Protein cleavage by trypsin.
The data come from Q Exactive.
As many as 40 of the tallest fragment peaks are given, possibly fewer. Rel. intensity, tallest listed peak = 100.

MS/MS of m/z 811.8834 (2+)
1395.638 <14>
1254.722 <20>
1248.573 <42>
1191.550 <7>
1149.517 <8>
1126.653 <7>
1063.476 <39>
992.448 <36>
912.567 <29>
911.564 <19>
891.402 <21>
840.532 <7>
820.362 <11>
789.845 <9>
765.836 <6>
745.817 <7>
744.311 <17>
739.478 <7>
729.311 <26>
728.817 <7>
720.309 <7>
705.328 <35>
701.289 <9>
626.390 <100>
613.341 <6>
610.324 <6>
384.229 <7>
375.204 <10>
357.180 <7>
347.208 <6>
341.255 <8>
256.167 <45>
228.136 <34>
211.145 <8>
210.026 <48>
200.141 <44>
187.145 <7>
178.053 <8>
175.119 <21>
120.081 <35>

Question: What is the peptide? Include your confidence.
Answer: NLFGQATADGWDTAR (99%)

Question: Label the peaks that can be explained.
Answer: 200.141 [a2]; 1248.573 [y12]; 1063.476 [y10]; 992.448 [y9]; 120.081 [imm. F]; 705.328 [y6]; 228.136 [b2]; 175.119 [y1]; 891.402 [y8]; 1395.638 [y13]; 820.362 [y7]; 375.204 [b3]; 1191.550 [y11]; 347.208 [y3]
Likely co-fragmented peptide: AALIGADVATIPPATLK, charge 2, m/z 811.48; its peaks: 256.167 [b3]; 626.390 [y6]; 739.478 [y7]; 911.564 [y9]